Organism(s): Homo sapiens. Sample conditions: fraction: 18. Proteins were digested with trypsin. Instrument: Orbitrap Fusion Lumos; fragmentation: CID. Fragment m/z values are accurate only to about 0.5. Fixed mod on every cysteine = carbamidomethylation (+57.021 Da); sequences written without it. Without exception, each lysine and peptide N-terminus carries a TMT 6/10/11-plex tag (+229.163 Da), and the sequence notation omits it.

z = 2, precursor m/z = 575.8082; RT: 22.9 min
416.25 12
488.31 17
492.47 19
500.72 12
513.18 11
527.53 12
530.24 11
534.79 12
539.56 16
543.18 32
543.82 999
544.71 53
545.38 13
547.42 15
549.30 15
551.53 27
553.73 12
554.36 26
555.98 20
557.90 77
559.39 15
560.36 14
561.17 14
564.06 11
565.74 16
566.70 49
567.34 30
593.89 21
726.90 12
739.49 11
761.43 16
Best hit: AM[+15.9949]EIASQR
Probability correct: 0.60
Alternative assignments: n/a
Neutral mass: 1149.602 Da
Fragment ions: no assignments